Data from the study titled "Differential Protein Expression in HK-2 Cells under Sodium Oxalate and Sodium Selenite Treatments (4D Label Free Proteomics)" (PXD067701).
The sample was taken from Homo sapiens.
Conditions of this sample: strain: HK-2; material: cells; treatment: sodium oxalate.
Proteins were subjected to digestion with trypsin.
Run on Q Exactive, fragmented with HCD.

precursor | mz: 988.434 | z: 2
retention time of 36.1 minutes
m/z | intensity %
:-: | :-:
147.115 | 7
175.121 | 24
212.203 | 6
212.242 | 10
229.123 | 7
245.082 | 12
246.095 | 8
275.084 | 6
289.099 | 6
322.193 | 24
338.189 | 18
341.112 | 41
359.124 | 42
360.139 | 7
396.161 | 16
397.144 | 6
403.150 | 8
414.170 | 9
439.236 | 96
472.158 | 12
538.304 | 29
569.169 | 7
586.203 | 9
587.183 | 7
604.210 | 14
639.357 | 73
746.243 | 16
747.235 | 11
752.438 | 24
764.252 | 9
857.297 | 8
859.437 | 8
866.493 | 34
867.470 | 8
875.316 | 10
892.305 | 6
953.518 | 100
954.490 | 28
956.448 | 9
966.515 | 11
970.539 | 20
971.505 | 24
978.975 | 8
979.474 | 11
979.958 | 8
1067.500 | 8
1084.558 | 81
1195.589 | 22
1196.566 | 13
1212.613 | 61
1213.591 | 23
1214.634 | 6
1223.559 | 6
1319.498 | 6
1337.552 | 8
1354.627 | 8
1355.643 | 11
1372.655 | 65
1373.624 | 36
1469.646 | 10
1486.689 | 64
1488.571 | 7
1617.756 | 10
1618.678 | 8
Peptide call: EDNMNC[+57.0215]QMSNITVTYR [99%]
Elemental formula: C78H126N24O30S3
Calculated monoisotopic mass: 1974.8234 Da
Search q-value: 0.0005
From protein: Small nuclear ribonucleoprotein Sm D3 (SNRPD3, P62318)
Protein positions: 36-51
Neutral mass: 1974.853 Da
Cleavage: one end was not made by the enzyme
Peak assignments:
175.121,y1
245.082,b2
246.095,NM internal
275.084,NC[+57.0215] internal
289.099,C[+57.0215]Q internal
338.189,y2
341.112,b3-H2O
359.124,b3
360.139,NMN internal
439.236,y3
472.158,b4-H2O
538.304,y4
586.203,b5-H2O
587.183,b5-NH3
604.210,b5
639.357,y5
752.438,y6
764.252,b6
866.493,y7
892.305,b7
953.518,y8
1084.558,y9
1195.589,y10-NH3
1212.613,y10
1319.498,b11-H2O
1354.627,y11-H2O
1372.655,y11
1486.689,y12
1617.756,y13